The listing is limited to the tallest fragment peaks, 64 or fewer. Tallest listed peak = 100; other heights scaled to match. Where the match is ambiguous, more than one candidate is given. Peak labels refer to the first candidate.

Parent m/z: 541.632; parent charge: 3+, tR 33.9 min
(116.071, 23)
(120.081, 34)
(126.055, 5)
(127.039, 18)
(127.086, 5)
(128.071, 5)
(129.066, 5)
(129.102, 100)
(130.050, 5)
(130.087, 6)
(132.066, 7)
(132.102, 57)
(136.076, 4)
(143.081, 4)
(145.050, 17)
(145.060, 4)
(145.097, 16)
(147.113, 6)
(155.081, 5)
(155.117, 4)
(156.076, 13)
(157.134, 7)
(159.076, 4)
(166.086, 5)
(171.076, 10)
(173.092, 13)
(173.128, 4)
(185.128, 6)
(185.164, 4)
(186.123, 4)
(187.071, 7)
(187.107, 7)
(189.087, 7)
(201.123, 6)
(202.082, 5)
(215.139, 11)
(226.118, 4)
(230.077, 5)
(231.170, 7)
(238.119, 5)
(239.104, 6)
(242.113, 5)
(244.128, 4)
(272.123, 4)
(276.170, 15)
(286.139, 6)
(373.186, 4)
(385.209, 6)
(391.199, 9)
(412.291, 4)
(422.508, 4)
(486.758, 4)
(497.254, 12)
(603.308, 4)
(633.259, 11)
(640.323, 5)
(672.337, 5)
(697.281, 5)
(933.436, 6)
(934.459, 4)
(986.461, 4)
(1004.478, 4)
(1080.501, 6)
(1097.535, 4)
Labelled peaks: y1 132.102, Imm-F 120.081, b2 276.170, b3 391.199, y2 231.170, b8 933.436, internal-DLG 286.139, b9 1080.501, b6-18 672.337, b11^2+ 640.323, internal-KALV 412.291, b3-18 373.186, b4-17^2+ 244.128
Candidate sequences:
  FKDLGEENFKALVL	0.99
Modified residues: none; Elemental formula: C76H119N17O22; Calculated monoisotopic mass: 1621.8716 Da; Share of listed intensity explained: 27%; Bond coverage: 7 of 13; Protein: Albumin (ALB, P02768); Residues: 35-48; Order taken from the database: F1-K2, L4-N8, K10-A11

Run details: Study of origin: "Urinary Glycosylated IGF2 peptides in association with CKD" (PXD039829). Taxon: Homo sapiens. Conditions of this sample: material: urine; method: CE-MS/MS, Orbitrap Velos, positive mode, HCD. The experiment did not involve protease digestion of the sample.